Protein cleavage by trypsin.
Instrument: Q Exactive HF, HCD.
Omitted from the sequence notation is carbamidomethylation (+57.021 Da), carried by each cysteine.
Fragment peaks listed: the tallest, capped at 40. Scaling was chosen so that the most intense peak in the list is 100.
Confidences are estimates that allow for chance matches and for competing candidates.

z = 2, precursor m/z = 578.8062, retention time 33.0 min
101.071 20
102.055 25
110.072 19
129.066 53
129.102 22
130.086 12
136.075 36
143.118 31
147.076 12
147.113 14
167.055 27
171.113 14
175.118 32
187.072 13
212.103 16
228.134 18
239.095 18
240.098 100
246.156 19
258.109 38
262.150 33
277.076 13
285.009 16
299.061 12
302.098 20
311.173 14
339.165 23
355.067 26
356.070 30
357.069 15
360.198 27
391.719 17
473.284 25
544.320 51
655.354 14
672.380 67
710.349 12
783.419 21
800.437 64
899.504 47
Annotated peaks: y1+ (175.118), y2+ (246.156), y3+ (360.198), y4+ (473.284), y5+ (544.320), y6+ (672.380), y7+ (800.437), y8+ (899.504), b2+ (258.109), y6-NH3+ (655.354), b2-H2O+ (240.098), b3-H2O+ (339.165), a1+ (102.055), internal QV (228.134), Q immonium (101.071)
Candidates:
1. EQVQQALNAR [99%]
Mods: none | Molecular formula: C47H81N17O17 | Error: -1.5 ppm | Share of listed intensity explained: 52% | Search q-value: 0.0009